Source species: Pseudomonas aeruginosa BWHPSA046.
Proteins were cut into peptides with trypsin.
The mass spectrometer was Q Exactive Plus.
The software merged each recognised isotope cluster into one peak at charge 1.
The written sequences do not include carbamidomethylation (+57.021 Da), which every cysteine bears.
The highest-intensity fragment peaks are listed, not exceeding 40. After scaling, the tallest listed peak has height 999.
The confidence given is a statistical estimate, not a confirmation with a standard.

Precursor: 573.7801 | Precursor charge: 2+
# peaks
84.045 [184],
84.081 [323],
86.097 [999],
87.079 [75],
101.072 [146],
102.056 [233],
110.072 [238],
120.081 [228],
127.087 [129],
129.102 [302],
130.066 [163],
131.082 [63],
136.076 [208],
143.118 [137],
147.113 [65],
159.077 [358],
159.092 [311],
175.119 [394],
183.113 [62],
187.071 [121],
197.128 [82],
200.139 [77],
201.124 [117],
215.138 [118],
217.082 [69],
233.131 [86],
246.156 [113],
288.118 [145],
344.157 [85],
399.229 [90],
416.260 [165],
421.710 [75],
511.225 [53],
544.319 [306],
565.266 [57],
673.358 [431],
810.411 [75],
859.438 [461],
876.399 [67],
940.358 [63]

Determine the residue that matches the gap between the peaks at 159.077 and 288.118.
The separation is 129.041, consistent with glutamate (E) at residue mass 129.043.

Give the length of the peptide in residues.
10 amino acid residues.

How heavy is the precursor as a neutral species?
The expression (m/z − 1.00728) × 2 evaluates to 1145.546 Da.

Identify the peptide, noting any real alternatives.
TGEWEQGIAR - 0.99

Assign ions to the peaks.
- y1, 175.119
- y2, 246.156
- y4, 416.260
- y5, 544.319
- y6, 673.358
- y7, 859.438
- b2, 159.077
- b3, 288.118
- y4-NH3, 399.229
- y7-NH3(2+), 421.710
- a2, 131.082
- precursor-NH3(2+), 565.266
- int(GE), 187.071
- immonium E-H2O, 84.045
- immonium L/I, 86.097
- immonium Q, 101.072
- immonium E, 102.056
- immonium W, 159.092

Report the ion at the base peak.
m/z 86.097 is identified as immonium L/I, representing the immonium ion of leucine or isoleucine.

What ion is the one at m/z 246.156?
The ion y2 gives the peak at m/z 246.156; it corresponds to the last 2 residues (AR), charge 1+.

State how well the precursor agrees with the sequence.
Calc. m/z 573.7805, error -0.8 ppm.